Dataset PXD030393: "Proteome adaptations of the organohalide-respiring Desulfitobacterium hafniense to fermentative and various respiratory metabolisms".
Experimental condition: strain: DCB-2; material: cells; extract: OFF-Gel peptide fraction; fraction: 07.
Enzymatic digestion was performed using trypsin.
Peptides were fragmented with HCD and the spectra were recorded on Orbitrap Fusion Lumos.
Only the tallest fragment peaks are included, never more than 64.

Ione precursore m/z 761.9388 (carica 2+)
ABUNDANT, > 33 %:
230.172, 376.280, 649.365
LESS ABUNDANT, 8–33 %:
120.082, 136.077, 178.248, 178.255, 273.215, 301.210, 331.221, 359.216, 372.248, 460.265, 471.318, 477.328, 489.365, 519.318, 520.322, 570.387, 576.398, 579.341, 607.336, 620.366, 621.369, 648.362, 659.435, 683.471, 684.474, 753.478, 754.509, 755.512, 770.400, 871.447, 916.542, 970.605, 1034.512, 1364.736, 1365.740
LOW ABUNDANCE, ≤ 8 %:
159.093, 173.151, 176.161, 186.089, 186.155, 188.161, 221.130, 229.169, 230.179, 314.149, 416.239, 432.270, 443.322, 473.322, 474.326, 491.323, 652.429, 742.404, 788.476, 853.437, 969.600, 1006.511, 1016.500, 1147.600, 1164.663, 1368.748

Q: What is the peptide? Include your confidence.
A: [TMT6plex]-ETFYTYLK[TMT6plex]
Confidence: very high, 99%

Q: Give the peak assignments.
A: [(376.280, "y1"), (489.365, "y2"), (652.429, "y3"), (753.478, "y4"), (916.542, "y5"), (1164.663, "y7"), (359.216, "b1"), (460.265, "b2"), (607.336, "b3"), (770.400, "b4"), (871.447, "b5"), (1034.512, "b6"), (1147.600, "b7"), (853.437, "b5-H2O"), (1016.500, "b6-H2O"), (331.221, "a1"), (432.270, "a2"), (579.341, "a3"), (742.404, "a4"), (120.082, "immonium F"), (136.077, "immonium Y"), (230.172, "cleaved tag")]

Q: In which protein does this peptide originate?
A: Peptidoglycan glycosyltransferase (Dhaf_2771, B8FX76), residues 363 to 370.

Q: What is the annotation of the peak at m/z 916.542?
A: The identity of the m/z 916.542 peak is y5: the last 5 residues (YTYLK), charge 1+.

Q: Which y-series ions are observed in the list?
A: y1, y2, y3, y4, y5 and y7.

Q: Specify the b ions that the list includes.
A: b1, b2, b3, b4, b5, b6 and b7.